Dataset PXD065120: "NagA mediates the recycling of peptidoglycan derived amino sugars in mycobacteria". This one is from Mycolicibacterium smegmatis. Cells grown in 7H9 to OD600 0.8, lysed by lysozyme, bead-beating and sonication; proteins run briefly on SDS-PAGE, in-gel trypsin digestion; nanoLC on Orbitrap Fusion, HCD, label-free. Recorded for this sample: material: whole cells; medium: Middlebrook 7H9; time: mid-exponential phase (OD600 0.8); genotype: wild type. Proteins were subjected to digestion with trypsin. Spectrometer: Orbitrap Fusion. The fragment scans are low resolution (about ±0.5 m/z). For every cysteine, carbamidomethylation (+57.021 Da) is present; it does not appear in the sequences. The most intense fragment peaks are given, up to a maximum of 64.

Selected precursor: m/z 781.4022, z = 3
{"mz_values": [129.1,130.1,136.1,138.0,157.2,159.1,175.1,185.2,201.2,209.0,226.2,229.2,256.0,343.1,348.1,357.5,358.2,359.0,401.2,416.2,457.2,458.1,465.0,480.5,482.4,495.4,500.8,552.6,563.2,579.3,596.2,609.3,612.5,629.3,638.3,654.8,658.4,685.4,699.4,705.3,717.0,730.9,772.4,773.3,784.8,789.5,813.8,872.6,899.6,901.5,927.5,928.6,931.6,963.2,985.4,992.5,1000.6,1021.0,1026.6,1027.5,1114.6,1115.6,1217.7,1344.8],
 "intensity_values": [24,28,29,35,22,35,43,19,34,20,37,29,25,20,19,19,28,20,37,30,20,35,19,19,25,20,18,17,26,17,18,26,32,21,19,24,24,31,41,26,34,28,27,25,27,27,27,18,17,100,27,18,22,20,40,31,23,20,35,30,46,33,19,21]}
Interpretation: KPGTCYLGDPQVVNNSPVGLAR, near certain
Chemical formula: C101H164N30O32S
Theoretical neutral mass: 2341.1849 Da
Precursor mass error: -0.0 ppm
Share of listed intensity explained: 23%
Bond coverage: 8 of 21
Protein match: Alpha/beta hydrolase fold protein (MSMEI_2029, I7FAC0)
Residues: 278-299
Stretches of unproven order: K1-P2, G3-Q11, P17-V18, G19-A21
Peak assignments: y1 = 175.1 | y7 = 699.4 | b2 = 226.2 | y10 = 1026.6 | y6 = 612.5 | b9 or b19²⁺ = 992.5 | y4 = 416.2 | y2-NH3 = 229.2 | imm. Y = 136.1 | y9 = 927.5 | b11²⁺ = 609.3 | y1-H2O = 157.2 | y9 13C = 928.6